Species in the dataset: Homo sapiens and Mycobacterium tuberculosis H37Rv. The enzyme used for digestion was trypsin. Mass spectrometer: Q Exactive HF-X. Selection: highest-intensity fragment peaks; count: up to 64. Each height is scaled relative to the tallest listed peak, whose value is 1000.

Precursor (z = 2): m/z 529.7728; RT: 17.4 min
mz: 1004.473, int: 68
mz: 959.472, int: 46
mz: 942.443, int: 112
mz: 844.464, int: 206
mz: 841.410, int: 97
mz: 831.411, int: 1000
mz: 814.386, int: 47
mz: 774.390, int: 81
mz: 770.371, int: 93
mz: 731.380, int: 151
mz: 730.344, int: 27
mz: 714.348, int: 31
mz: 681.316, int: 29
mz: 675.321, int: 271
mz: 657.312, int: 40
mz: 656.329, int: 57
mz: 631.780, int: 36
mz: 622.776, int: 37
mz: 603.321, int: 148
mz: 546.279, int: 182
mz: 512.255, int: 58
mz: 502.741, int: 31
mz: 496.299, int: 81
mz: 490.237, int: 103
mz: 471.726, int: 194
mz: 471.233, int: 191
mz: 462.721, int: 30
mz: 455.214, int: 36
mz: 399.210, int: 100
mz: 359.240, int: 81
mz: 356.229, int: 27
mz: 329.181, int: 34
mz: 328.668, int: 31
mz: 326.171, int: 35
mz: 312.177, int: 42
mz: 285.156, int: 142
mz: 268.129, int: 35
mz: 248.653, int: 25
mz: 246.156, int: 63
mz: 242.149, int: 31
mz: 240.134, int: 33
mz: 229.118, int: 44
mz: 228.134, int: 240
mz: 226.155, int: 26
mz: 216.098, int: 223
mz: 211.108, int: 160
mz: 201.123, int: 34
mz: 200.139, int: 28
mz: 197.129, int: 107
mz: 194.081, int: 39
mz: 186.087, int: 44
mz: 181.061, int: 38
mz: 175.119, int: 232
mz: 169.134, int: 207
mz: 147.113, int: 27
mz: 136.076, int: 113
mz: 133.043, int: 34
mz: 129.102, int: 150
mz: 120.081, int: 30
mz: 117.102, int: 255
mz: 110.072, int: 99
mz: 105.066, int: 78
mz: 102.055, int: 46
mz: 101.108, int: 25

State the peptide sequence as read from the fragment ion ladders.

Precursor m/z 529.7728, charge 2+, neutral mass 1057.531 Da.

Take water plus a proton (19.018) as the start and read the y series from the C-terminus:
y1 175.119: +156.101 = R
y2 312.177: +137.058 = H
y3 399.210: +87.033 = S
y4 546.279: +147.069 = F
y5 675.321: +129.042 = E
y6 774.390: +99.069 = V
y7 831.411: +57.021 = G
y8 959.472: +128.061 = Q
MH+ - last y ion: 99.07 = V

b-ion ladder, read starting at the N-terminus, from a single proton (1.007):
b2 228.134: +227.127 = a gap (could be A + R, or L/I + N, or Q + V, in either order)
b3 285.156: +57.022 = G

The matched sequence, VQGVEFSHR, has a theoretical mass of 1057.530 Da.

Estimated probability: 0.99
Peak labels:
| m/z | ion |
|---|---|
| 175.12 | y1 +R |
| 312.18 | y2 +H |
| 399.21 | y3 +S |
| 546.28 | y4 +F |
| 675.32 | y5 +E |
| 774.39 | y6 +V |
| 831.41 | y7 +G |
| 959.47 | y8 +Q |
| 228.13 | b2 +VQ |
| 285.16 | b3 +G |
| 657.31 | y5-H2O |
| 814.39 | y7-NH3 |
| 942.44 | y8-NH3 |
| 471.23 | y8-H2O++ |
| 471.73 | y8-NH3++ |
| 211.11 | b2-NH3 |
| 268.13 | b3-NH3 |
| 730.34 | b7-NH3 |
| 200.14 | a2 |
| 186.09 | int QG |
| 201.12 | int VE-CO |
| 229.12 | int VE |
| 102.06 | immonium E |
| 110.07 | immonium H |
| 120.08 | immonium F |
Probable second peptide in the scan: KPVEEYANC(cam)HLAR (3+, m/z 529.60): b2 226.16, y2 246.16, y3 359.24, y4 496.30, y5 656.33, y6 770.37, y7 841.41, y8 1004.47